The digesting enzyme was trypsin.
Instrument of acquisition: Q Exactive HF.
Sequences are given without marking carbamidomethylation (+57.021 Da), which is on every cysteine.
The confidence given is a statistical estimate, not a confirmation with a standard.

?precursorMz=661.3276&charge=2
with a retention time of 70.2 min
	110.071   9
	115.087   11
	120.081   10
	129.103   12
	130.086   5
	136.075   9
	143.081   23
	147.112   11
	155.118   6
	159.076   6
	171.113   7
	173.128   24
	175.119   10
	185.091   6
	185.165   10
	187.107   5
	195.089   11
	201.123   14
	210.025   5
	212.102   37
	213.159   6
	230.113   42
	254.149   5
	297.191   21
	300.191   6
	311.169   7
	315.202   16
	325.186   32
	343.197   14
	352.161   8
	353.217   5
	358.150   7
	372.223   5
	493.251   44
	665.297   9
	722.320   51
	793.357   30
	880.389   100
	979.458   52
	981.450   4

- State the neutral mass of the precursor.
  The m/z less the proton mass (1.00728), all multiplied by 2, is 1320.641 Da.

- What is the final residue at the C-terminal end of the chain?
  Arginine, written R.

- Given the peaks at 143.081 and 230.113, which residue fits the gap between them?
  The match is serine (S): gap 87.032, residue mass 87.032.

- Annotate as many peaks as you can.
  175.119 y1 +R
493.251 y5
665.297 y7 +GD
722.320 y8 +G
793.357 y9 +A
880.389 y10 +S
979.458 y11 +V
143.081 b2 +AA
230.113 b3 +S
343.197 b4 +I
212.102 b3-18
325.186 b4-18
115.087 a2
315.202 a4
159.076 internal AS
173.128 internal SI-28
185.165 internal IV-28
187.107 internal VS
201.123 internal SI
213.159 internal IV
300.191 internal SIV
120.081 immonium F

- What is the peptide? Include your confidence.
  AASIVSAGGDFGGGR [0.99]

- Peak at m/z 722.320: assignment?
  Peak m/z 722.320 -> y8: the last 8 residues (GGDFGGGR), charge 1+.

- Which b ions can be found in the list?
  b2, b3 and b4.

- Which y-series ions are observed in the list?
  y1, y5, y7, y8, y9, y10 and y11.

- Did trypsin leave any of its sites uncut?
  Count: 0.